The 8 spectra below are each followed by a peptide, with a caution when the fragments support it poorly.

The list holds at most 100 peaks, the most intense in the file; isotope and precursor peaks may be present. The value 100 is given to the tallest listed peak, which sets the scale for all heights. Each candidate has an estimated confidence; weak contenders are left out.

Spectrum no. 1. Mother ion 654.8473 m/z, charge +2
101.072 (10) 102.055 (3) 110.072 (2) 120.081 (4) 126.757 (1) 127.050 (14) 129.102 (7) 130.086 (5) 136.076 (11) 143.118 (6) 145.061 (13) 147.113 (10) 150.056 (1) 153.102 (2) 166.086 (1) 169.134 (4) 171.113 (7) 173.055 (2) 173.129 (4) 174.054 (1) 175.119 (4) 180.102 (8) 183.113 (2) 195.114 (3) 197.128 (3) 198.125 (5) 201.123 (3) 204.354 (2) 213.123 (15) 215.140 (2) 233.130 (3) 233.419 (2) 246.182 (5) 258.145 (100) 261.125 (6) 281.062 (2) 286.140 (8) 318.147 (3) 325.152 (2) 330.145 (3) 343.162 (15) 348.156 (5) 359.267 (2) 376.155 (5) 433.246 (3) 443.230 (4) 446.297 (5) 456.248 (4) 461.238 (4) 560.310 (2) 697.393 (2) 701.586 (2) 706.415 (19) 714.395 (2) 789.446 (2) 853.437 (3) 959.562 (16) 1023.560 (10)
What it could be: {"(cam)-DIGLM(ox)PYSIVK": 0.80, "D(cam)IGLM(ox)PYSIVK": 0.05}
The site of the modification is ambiguous.
Identified fragments, assuming the first:
ion	m/z
y1-18	129.102
y1-17	130.086
imm(Y)	136.076
int. IG-28	143.118
a1	145.061
y1	147.113
int. IG	171.113
b1	173.055
int. SI-28	173.129
int. SI-18	183.113
int. SI	201.123
y2	246.182
a2	258.145
int. LM(ox)	261.125
b2	286.140
int. GLM(ox)	318.147
b3-18	325.152
int. PYS-18	330.145
b3	343.162
int. PYS	348.156
y3	359.267
y4	446.297
b4	456.248
int. PYSI	461.238
y10-17^2+	560.310
y6	706.415
y7	853.437
y9-64	959.562
y9	1023.560

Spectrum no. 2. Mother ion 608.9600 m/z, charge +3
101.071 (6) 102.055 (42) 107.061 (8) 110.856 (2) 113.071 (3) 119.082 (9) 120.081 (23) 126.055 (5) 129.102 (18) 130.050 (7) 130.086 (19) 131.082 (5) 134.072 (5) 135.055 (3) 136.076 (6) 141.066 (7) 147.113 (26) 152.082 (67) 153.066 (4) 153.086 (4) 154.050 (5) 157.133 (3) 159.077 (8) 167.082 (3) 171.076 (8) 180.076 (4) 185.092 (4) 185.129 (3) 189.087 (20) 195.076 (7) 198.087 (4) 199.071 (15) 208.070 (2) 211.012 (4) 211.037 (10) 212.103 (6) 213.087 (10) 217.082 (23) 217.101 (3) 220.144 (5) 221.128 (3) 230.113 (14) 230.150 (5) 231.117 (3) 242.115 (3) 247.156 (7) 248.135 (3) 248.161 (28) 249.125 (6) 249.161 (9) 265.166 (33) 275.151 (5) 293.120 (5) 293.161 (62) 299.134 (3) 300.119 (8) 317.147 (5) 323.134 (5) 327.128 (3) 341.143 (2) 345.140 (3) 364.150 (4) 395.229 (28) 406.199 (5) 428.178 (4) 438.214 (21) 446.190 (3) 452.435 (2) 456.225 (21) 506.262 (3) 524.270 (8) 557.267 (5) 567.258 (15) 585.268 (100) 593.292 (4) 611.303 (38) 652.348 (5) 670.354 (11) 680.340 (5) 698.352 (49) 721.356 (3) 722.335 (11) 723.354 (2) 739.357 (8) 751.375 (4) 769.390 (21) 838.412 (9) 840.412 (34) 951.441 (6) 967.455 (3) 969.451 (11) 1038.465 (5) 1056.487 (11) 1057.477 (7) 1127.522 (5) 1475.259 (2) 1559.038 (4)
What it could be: {"(ac)-HLYEIASETQSEFTK": 0.90}
Identified fragments:
ion	m/z
imm(Q)	101.071
imm(E)	102.055
imm(F)	120.081
y1-18	129.102
y1-17	130.086
int. AS-28	131.082
imm(Y)	136.076
int. AS-18	141.066
y1	147.113
a1	152.082
a1 iso1	153.086
int. IA-28	157.133
int. AS	159.077
b1	180.076
int. IA	185.129
int. SE-28	189.087
int. SE-18	199.071
int. TQ-18	212.103
int. SE	217.082
int. FT-28	221.128
int. TQ	230.113
y2-18	230.150
int. TQ iso1	231.117
y2	248.161
int. FT	249.125
y2 iso1	249.161
a2	265.166
b2-18	275.151
b2	293.161
int. TQS-18	299.134
int. TQS	317.147
int. QSE-18	327.128
int. QSE	345.140
int. SEF	364.150
y3	395.229
int. LYE	406.199
b3-18	438.214
int. SETQ	446.190
b3	456.225
y4-18	506.262
y4	524.270
b4-18	567.258
b4	585.268
y5-18	593.292
y5	611.303
a5	670.354
b5-18	680.340
b5	698.352
y6-18	721.356
y6-17	722.335
y6	739.357
b6-18	751.375
b6	769.390
b7-18	838.412
y7	840.412
y8-18	951.441
b8-18	967.455
y8	969.451
y9-18	1038.465
y9	1056.487
y10	1127.522

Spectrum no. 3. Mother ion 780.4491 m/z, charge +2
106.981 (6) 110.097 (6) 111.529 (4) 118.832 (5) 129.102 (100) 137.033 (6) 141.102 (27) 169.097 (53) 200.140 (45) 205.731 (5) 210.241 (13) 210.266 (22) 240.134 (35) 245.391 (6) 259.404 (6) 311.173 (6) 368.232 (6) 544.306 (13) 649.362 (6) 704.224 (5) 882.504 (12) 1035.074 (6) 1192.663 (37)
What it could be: {"(+26)-AAAKPAAAPAVAPASAAK": 0.40}
Identified fragments:
ion	m/z
y1-18	129.102
a2	141.102
b2	169.097
y2-18	200.140
b3	240.134
int. PAAA	311.173
b4	368.232
y6	544.306
y10	882.504
y14	1192.663

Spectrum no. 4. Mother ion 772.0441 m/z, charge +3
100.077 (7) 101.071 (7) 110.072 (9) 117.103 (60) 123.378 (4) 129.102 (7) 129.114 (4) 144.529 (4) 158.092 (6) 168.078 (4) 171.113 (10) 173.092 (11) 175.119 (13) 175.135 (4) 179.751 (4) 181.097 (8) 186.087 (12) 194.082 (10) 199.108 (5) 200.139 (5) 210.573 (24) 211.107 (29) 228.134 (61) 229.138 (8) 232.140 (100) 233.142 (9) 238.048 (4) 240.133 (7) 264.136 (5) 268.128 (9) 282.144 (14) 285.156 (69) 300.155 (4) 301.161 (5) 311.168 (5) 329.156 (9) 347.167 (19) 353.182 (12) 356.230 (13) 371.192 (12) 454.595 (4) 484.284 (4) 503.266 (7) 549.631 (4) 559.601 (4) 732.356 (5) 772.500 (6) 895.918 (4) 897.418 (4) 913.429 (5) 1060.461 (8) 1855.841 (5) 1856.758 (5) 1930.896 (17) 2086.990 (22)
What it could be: {"VQGVTAESGGFTIHPNTDRN(deam)GR": 0.90}
Identified fragments:
ion	m/z
imm(Q)	101.071
imm(H)	110.072
imm(R)	129.114
y1-17	158.092
int. TA	173.092
y1	175.119
int. QG	186.087
a2	200.139
b2-17	211.107
b2	228.134
b2 iso1	229.138
y2	232.140
y2 iso1	233.142
b3-17	268.128
b3	285.156
y3-18	329.156
y3	347.167
y4	503.266
b18-18^2+	897.418
y18	1930.896
y20	2086.990

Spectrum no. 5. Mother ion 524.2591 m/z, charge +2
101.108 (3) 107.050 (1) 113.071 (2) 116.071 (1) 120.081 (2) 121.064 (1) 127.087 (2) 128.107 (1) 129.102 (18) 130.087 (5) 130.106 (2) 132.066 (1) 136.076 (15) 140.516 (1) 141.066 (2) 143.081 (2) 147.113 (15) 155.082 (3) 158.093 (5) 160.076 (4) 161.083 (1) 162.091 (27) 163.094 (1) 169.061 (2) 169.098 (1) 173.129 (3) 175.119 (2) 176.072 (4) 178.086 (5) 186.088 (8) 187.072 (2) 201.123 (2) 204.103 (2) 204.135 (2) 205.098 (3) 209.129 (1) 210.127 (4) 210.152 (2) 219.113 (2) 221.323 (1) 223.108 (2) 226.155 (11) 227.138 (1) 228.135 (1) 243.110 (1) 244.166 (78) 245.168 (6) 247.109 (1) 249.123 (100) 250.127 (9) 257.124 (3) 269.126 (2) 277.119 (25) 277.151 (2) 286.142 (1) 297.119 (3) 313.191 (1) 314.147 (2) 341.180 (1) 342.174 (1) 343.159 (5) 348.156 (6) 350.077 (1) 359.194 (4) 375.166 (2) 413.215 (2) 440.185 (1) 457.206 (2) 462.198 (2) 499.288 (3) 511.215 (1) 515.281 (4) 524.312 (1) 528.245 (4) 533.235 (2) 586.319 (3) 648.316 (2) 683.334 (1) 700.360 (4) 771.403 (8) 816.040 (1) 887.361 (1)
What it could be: {"(+26)-SYANAGVDPK": 0.90}
Identified fragments:
ion	m/z
imm(K)	101.108
y1-18	129.102
y1-17	130.087
y1-18 iso1	130.106
imm(Y)	136.076
y1	147.113
int. AN-28	158.093
int. AN	186.088
y2-18	226.155
y2-17	227.138
int. AGV	228.135
int. NAG	243.110
y2	244.166
y2 iso1	245.168
a2	249.123
a2 iso1	250.127
int. ANA	257.124
b2	277.119
int. ANAG	314.147
y3-18	341.180
y7-17^2+	342.174
int. AGVD	343.159
b3	348.156
y3	359.194
b4	462.198
y5	515.281
b5	533.235
y6	586.319
y7-17	683.334
y7	700.360
y8	771.403

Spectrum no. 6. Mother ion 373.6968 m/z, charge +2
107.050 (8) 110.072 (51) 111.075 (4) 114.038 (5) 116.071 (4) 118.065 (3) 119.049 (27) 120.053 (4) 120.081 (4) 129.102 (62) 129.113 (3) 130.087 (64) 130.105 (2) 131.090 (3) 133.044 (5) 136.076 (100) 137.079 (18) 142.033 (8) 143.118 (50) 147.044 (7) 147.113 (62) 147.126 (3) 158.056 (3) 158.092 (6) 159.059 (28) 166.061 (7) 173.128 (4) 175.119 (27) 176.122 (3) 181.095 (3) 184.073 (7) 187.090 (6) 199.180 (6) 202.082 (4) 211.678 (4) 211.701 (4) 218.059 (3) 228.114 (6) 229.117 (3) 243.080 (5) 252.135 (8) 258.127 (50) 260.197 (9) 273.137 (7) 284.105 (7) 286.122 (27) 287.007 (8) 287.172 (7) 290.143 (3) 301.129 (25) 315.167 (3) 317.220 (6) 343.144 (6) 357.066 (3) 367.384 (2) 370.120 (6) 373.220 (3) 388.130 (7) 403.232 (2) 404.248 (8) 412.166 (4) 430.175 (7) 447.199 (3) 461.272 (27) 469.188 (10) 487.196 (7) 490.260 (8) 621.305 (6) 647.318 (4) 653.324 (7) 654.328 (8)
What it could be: {"(+26)-VC(cam)GSGLK": 0.90}
Identified fragments:
ion	m/z
y1-18	129.102
y1-17	130.087
y1-18 iso1	130.105
y1-17 iso1	131.090
imm(C(cam))	133.044
y1	147.113
int. GSG-18	184.073
int. GSG	202.082
a2	258.127
y2	260.197
b2	286.122
int. GSGL	315.167
y3	317.220
b3	343.144
y4	404.248
b4-18	412.166
b4	430.175
y5	461.272
b5-18	469.188
b5	487.196
y6	621.305

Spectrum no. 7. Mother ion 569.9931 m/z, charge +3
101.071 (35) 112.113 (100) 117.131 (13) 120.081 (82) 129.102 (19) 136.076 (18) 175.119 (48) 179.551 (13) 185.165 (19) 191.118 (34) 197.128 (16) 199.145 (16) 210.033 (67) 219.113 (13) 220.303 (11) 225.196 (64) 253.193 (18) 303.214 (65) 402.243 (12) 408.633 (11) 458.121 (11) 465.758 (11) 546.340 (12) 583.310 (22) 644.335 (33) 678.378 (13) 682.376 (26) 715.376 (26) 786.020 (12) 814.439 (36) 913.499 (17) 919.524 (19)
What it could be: {"(+26)-LLSEGGVLVVAPEDKR": 0.90}
Identified fragments:
ion	m/z
a1	112.113
y1	175.119
int. VV	199.145
a2	225.196
b2	253.193
y2	303.214
b6	583.310
y5	644.335
b7	682.376
y6	715.376
y7	814.439
y8	913.499

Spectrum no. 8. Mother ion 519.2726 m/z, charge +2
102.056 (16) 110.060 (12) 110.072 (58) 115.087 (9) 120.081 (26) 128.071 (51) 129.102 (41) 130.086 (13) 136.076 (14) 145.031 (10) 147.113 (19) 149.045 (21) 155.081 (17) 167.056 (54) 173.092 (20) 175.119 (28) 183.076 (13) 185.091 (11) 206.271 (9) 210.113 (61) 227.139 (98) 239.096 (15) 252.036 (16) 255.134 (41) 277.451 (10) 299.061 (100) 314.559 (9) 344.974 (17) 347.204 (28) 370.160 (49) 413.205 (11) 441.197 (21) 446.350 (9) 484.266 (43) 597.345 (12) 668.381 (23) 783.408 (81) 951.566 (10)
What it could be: {"(+26)-VEDALHATR": 0.85}
Identified fragments:
ion	m/z
imm(E)	102.056
imm(H)	110.072
int. AT-18	155.081
int. AT	173.092
y1	175.119
a2	227.139
b2	255.134
y3	347.204
b3	370.160
a4	413.205
b4	441.197
y4	484.266
y5	597.345
y6	668.381
y7	783.408

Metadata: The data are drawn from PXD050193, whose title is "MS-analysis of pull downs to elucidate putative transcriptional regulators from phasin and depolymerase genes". The sample originates from Cupriavidus necator H16. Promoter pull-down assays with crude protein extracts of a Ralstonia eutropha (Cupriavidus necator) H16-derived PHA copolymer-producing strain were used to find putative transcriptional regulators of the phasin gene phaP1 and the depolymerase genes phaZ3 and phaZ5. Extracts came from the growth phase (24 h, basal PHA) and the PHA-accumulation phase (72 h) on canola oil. The digestion used trypsin. These spectra were measured on Q Exactive HF. The software merged each recognised isotope cluster into one peak at charge 1.